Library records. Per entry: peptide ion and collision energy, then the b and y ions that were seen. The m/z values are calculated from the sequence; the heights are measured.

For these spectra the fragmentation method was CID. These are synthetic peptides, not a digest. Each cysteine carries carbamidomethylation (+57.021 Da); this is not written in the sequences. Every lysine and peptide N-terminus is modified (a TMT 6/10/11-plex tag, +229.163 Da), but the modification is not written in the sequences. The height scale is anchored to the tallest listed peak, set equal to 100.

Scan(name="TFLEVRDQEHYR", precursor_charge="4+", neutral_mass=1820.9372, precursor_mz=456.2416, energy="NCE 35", masses=np.array([175.119, 238.124, 331.218, 338.182, 366.675, 368.184, 411.199, 424.188, 448.893, 475.241, 478.286, 488.295, 495.595, 497.916, 502.239, 545.808, 549.949, 551.773, 591.370, 604.284, 609.838, 616.294, 672.836, 674.359, 720.413, 742.888, 746.371]), heights=np.array([3, 6, 8, 14, 4, 100, 4, 3, 3, 12, 27, 2, 4, 1, 7, 33, 4, 23, 12, 2, 13, 36, 5, 12, 23, 1, 2]), annotation=["y1", "y3²⁺", "b1", "y2", "y5²⁺", "y8³⁺", "y9³⁺", "y6²⁺", "y10³⁺", "y3", "b2", "b6²⁺", "b10³⁺", "y11³⁺", "y7²⁺", "b7²⁺", "b11³⁺", "y8²⁺", "b3", "y4", "b8²⁺", "y9²⁺", "y10²⁺", "b9²⁺", "b4", "b10²⁺", "y11²⁺"])

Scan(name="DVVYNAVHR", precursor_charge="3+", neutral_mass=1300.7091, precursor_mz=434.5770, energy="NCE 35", masses=np.array([156.593, 175.119, 206.127, 241.645, 298.667, 312.178, 345.197, 380.198, 411.246, 444.266, 479.267, 482.283, 543.334, 564.306, 596.326, 706.397, 759.390, 820.440, 891.477, 990.546]), heights=np.array([2, 18, 5, 5, 14, 33, 7, 20, 52, 23, 3, 36, 100, 24, 33, 21, 6, 8, 5, 2]), annotation=["y2²⁺", "y1", "y3²⁺", "y4²⁺", "y5²⁺", "y2", "b1", "y6²⁺", "y3", "b2", "y8²⁺", "y4", "b3", "b8²⁺", "y5", "b4", "y6", "b5", "b6", "b7"])

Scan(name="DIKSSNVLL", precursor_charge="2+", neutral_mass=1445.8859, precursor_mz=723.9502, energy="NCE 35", masses=np.array([345.197, 451.789, 458.281, 495.313, 552.327, 601.861, 658.403, 815.539, 989.603, 1102.703, 1103.646, 1202.714]), heights=np.array([8, 2, 2, 5, 67, 100, 79, 2, 5, 7, 6, 2]), annotation=["b1", "b4²⁺", "b2", "y7²⁺", "b6²⁺", "b7²⁺", "b8²⁺", "b3", "b5", "y8", "b6", "b7"])

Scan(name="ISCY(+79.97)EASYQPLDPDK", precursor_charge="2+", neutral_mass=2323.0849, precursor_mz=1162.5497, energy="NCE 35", masses=np.array([343.254, 376.276, 430.286, 491.303, 588.355, 590.317, 602.824, 703.382, 816.466, 833.347, 913.519, 962.389, 991.426, 1033.426, 1041.578, 1120.458, 1204.641, 1283.522, 1291.673, 1362.710, 1411.580, 1491.753, 1508.633, 1621.717, 1734.782, 1736.744, 1833.797, 1948.824, 1981.845]), heights=np.array([2, 28, 2, 2, 100, 3, 1, 6, 2, 3, 42, 7, 2, 11, 5, 5, 5, 7, 4, 4, 49, 2, 1, 10, 1, 84, 1, 11, 3]), annotation=["b1", "y1", "b2", "y2", "y3", "b3", "y8²⁺", "y4", "y5", "b4", "y6", "b5", "y14²⁺", "b6", "y7", "b7", "y8", "b8", "y9", "y10", "b9", "y11", "b10", "b11", "y12", "b12", "b13", "b14", "y14"])

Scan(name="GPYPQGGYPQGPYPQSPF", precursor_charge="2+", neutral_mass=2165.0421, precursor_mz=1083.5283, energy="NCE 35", masses=np.array([350.171, 547.308, 575.282, 644.361, 772.419, 829.441, 835.398, 886.462, 892.420, 1020.479, 1049.525, 1117.531, 1146.578, 1274.637, 1280.595, 1331.658, 1337.616, 1394.638, 1591.774, 1619.749, 1816.886, 1903.918]), heights=np.array([4, 9, 34, 1, 6, 3, 7, 5, 42, 2, 100, 77, 1, 51, 3, 11, 2, 2, 58, 6, 8, 7]), annotation=["y3", "b3", "y5", "b4", "b5", "b6", "y7", "b7", "y8", "y9", "b8", "y10", "b9", "b10", "y11", "b11", "y12", "y13", "b13", "y15", "b15", "b16"])

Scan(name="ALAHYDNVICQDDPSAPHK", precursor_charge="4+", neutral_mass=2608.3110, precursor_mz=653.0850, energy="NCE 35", masses=np.array([257.171, 301.207, 305.697, 311.697, 341.216, 376.276, 384.732, 393.229, 414.291, 433.258, 450.742, 461.889, 485.328, 490.772, 499.584, 507.764, 513.335, 548.285, 557.298, 608.963, 610.387, 612.315, 613.840, 622.387, 663.318, 681.424, 692.330, 693.856, 709.004, 732.683, 745.355, 748.872, 757.885, 768.457, 785.451, 798.406, 815.398, 855.428, 865.509, 872.912, 900.478, 912.941, 921.438, 964.954, 980.536, 994.473, 1000.473, 1014.521, 1095.563, 1113.589, 1226.673]), heights=np.array([8, 1, 16, 4, 4, 14, 3, 3, 2, 100, 10, 3, 8, 14, 5, 32, 6, 4, 39, 3, 30, 9, 14, 13, 2, 3, 32, 11, 1, 1, 2, 46, 4, 2, 2, 7, 24, 11, 12, 98, 5, 7, 1, 2, 2, 3, 4, 1, 1, 4, 6]), annotation=["y2²⁺", "b1", "y3²⁺", "b4²⁺", "y4²⁺", "y1", "y5²⁺", "b5²⁺", "b2", "y6²⁺", "b6²⁺", "y10³⁺", "b3", "y7²⁺", "y11³⁺", "b7²⁺", "y2", "y8²⁺", "b8²⁺", "y14³⁺", "y3", "y9²⁺", "b9²⁺", "b4", "y15³⁺", "y4", "y10²⁺", "b10²⁺", "y16³⁺", "y17³⁺", "b18³⁺", "y11²⁺", "b11²⁺", "y5", "b5", "y12²⁺", "b12²⁺", "y13²⁺", "y6", "b13²⁺", "b6", "y14²⁺", "b14²⁺", "b15²⁺", "y7", "y15²⁺", "b16²⁺", "b7", "y8", "b8", "b9"])

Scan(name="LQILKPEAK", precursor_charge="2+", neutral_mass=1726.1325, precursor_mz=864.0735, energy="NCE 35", masses=np.array([343.254, 376.276, 447.313, 471.313, 515.837, 527.873, 572.379, 576.355, 584.397, 628.921, 640.921, 673.408, 676.439, 692.950, 697.481, 1030.666, 1054.739, 1143.750, 1256.834, 1280.834, 1351.871, 1384.893]), heights=np.array([10, 7, 21, 24, 5, 7, 3, 3, 21, 5, 10, 100, 6, 16, 24, 27, 75, 25, 12, 14, 6, 12]), annotation=["b1", "y1", "y2", "b2", "y5²⁺", "b5²⁺", "y6²⁺", "y3", "b3", "y7²⁺", "b7²⁺", "y4", "b8²⁺", "y8²⁺", "b4", "y5", "b5", "y6", "y7", "b7", "b8", "y8"])

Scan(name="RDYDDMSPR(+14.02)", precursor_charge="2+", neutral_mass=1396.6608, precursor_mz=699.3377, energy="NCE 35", masses=np.array([252.634, 286.187, 310.147, 367.661, 373.219, 386.271, 390.198, 447.711, 449.192, 501.298, 504.260, 506.706, 513.232, 556.748, 605.274, 619.287, 664.362, 734.314, 779.389, 894.415, 897.377, 1012.404, 1025.456, 1112.488, 1209.541]), heights=np.array([2, 5, 4, 2, 2, 10, 4, 6, 4, 20, 100, 4, 2, 9, 54, 58, 100, 7, 64, 89, 22, 17, 3, 5, 15]), annotation=["y4²⁺", "y2", "y5²⁺", "y6²⁺", "y3", "b1", "b4²⁺", "b5²⁺", "y7²⁺", "b2", "y4", "y8²⁺", "b6²⁺", "b7²⁺", "b8²⁺", "y5", "b3", "y6", "b4", "b5", "y7", "y8", "b6", "b7", "b8"])

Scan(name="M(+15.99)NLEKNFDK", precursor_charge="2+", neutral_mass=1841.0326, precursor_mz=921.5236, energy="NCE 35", masses=np.array([376.276, 377.206, 491.249, 555.340, 602.842, 604.333, 619.861, 638.371, 676.376, 733.889, 752.414, 1090.633, 1109.672, 1204.676, 1238.714, 1351.799, 1465.842, 1466.771]), heights=np.array([100, 13, 8, 13, 1, 3, 2, 7, 6, 88, 9, 6, 25, 4, 10, 8, 15, 83]), annotation=["y1", "b1", "b2", "y5²⁺", "b6²⁺", "b3", "y6²⁺", "y3", "b7²⁺", "b8²⁺", "y4", "b5", "y5", "b6", "y6", "y7", "y8", "b8"])

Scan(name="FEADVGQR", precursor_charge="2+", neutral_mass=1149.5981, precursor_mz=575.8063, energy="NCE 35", masses=np.array([175.119, 230.137, 360.199, 377.239, 459.267, 506.281, 645.331, 692.345, 774.374, 791.414, 848.435, 976.494]), heights=np.array([2, 3, 1, 3, 100, 7, 5, 99, 3, 7, 2, 5]), annotation=["y1", "y4²⁺", "y3", "b1", "y4", "b2", "y6", "b4", "y7", "b5", "b6", "b7"])

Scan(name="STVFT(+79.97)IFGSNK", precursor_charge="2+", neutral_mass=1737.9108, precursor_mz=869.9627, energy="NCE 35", masses=np.array([317.202, 376.276, 418.250, 447.766, 490.319, 517.318, 538.273, 577.351, 611.807, 634.372, 661.341, 664.387, 711.865, 781.441, 845.401, 894.525, 958.485, 1075.539, 1105.553, 1162.575, 1222.607, 1249.607, 1321.675, 1363.650, 1422.723]), heights=np.array([3, 30, 13, 3, 14, 33, 4, 19, 13, 46, 6, 41, 8, 100, 23, 84, 3, 9, 22, 5, 13, 3, 6, 6, 5]), annotation=["b1", "y1", "b2", "y6²⁺", "y2", "b3", "y7²⁺", "y3", "y8²⁺", "y4", "y9²⁺", "b4", "y10²⁺", "y5", "b5", "y6", "b6", "y7", "b7", "b8", "y8", "b9", "y9", "b10", "y10"])

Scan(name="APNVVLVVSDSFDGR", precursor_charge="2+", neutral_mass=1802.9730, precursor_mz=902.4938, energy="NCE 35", masses=np.array([301.207, 347.167, 494.236, 512.303, 581.268, 611.371, 696.295, 703.867, 710.440, 752.394, 783.327, 823.524, 882.395, 922.592, 981.464, 1021.661, 1094.548, 1108.693, 1193.616, 1223.720, 1292.684, 1310.752, 1406.727, 1457.820, 1503.780, 1572.847, 1629.869]), heights=np.array([25, 1, 1, 9, 79, 24, 7, 2, 31, 4, 22, 34, 26, 29, 23, 25, 34, 5, 27, 62, 7, 3, 4, 2, 100, 45, 5]), annotation=["b1", "y3", "y4", "b3", "y5", "b4", "y6", "y13²⁺", "b5", "y14²⁺", "y7", "b6", "y8", "b7", "y9", "b8", "y10", "b9", "y11", "b10", "y12", "b11", "y13", "b12", "y14", "b13", "b14"])

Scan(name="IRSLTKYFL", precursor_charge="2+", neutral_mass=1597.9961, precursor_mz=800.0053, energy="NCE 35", masses=np.array([343.254, 442.234, 499.355, 507.315, 579.392, 586.387, 628.882, 660.924, 699.471, 734.458, 900.539, 1013.623, 1100.655, 1157.777, 1256.756, 1320.840]), heights=np.array([5, 24, 7, 5, 18, 3, 5, 42, 15, 100, 5, 7, 19, 1, 4, 1]), annotation=["b1", "y3", "b2", "y6²⁺", "b6²⁺", "b3", "y8²⁺", "b7²⁺", "b4", "b8²⁺", "y5", "y6", "y7", "b6", "y8", "b7"])

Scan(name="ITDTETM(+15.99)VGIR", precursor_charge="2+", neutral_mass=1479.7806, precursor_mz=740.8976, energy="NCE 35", masses=np.array([343.254, 345.224, 444.302, 461.737, 559.329, 591.328, 660.377, 692.376, 789.419, 821.419, 890.467, 922.466, 1037.493, 1136.571, 1138.541, 1193.592, 1306.676]), heights=np.array([18, 3, 11, 1, 100, 2, 5, 18, 26, 3, 6, 71, 15, 9, 30, 6, 8]), annotation=["b1", "y3", "b2", "y8²⁺", "b3", "y5", "b4", "y6", "b5", "y7", "b6", "y8", "y9", "b8", "y10", "b9", "b10"])